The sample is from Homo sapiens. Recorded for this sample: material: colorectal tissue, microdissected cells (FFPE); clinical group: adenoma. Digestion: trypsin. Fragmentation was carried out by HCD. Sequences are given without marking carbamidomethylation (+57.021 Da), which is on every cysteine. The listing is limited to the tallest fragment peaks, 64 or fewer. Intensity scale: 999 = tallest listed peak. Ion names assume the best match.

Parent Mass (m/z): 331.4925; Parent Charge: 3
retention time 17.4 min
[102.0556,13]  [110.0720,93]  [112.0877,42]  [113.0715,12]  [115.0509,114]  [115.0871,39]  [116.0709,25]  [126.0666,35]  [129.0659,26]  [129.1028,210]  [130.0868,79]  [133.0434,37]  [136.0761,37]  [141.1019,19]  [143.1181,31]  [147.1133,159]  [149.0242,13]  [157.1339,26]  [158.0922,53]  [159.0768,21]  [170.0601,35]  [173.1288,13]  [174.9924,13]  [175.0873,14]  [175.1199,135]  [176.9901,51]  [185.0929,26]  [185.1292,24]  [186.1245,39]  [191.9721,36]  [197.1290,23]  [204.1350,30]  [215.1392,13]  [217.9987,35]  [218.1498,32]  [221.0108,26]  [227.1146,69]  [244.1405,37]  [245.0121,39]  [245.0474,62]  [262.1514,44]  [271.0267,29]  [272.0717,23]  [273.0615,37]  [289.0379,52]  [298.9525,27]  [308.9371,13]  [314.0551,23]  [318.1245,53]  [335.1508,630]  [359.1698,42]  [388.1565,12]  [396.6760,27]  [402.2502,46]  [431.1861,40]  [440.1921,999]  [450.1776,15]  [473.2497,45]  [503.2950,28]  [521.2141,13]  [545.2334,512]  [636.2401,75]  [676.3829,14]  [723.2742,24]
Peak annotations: 440.19 is y7++; 335.15 is y2+; 175.12 is y1+; 636.24 is y5+; 158.09 is y1-NH3+; 318.12 is y2-NH3+; 359.17 is int SRD; 112.09 is immonium R-NH3; 431.19 is y7-H2O++; 244.14 is int SR; 133.04 is immonium C(cam); 396.68 is y6++; 450.18 is y3+; 521.21 is y4+; 173.13 is a2+
ID: ISRDADCR
Match confidence: high
Could also be: none in contention
Modifications: only the fixed ones
Molecular formula: C37H65N15O15S
Theoretical neutral mass: 991.4505 Da
Precursor mass error: +5.2 ppm
Intensity explained: 47%
Cleavages seen: 7 of 7
Protein: Delta(3,5)-Delta(2,4)-dienoyl-CoA isomerase, mitochondrial (ECH1, Q13011)
Measured neutral mass: 991.456 Da
Residues the ladder does not order: none